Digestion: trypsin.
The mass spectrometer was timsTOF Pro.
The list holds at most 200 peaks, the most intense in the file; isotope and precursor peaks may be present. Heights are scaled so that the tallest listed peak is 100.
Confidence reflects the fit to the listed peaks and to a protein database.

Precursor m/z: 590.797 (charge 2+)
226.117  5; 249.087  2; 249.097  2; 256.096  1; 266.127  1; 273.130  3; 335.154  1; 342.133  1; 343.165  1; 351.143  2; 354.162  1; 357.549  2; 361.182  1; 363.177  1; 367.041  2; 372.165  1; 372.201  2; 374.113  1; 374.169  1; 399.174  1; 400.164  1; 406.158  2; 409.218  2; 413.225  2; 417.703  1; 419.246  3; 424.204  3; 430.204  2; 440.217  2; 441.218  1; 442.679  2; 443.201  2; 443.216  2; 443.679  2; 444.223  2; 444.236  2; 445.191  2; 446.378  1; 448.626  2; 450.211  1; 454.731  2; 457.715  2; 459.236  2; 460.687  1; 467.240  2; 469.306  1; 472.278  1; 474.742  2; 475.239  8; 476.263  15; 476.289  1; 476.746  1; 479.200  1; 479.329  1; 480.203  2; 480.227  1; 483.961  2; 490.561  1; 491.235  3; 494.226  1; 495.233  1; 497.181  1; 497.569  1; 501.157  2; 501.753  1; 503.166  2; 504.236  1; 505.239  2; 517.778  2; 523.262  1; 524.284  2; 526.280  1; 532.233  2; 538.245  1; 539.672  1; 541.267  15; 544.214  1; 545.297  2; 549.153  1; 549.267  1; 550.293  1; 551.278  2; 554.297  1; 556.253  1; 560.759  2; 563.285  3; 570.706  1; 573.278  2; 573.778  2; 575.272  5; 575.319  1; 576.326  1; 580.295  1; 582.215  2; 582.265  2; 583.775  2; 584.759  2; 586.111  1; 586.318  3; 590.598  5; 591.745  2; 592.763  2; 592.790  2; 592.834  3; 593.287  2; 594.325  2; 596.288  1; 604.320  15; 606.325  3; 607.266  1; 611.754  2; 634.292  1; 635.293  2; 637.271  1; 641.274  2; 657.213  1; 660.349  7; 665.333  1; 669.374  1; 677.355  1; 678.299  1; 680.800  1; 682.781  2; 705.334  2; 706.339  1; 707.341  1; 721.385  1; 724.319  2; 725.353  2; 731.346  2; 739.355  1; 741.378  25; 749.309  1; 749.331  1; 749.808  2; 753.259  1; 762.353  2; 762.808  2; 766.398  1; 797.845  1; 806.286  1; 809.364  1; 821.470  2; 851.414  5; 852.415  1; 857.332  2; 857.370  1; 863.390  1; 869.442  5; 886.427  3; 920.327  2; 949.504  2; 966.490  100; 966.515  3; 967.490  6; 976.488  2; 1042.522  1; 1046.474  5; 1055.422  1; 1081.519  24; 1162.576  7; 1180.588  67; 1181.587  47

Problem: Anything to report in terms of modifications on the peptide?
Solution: No modification to report.

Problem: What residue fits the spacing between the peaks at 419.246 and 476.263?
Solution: The interval measures 57.017 and matches glycine (G), residue mass 57.021.

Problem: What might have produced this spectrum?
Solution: VDPQHQGPFR (0.99)

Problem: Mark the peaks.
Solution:
266.13  int(QH)
363.18  int(PQH)
419.25  y(3)
430.20  b(8) 2+
440.22  b(4)
459.24  y(4)-NH3
475.24  y(8)-NH3 2+
476.26  y(4)
491.24  int(PQHQ)
495.23  b(9)-NH3 2+
541.27  y(9) 2+
604.32  y(5)
705.33  b(6)
706.34  b(6) 13C
741.38  y(6)
762.35  b(7)
869.44  y(7)
966.49  y(8)
967.49  y(8) 13C
1081.52  y(9)
1180.59  parent
1181.59  parent 13C

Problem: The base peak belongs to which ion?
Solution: That's y(8) at m/z 966.490, in other words the last 8 residues (PQHQGPFR), charge 1+.

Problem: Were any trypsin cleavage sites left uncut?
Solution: No, none.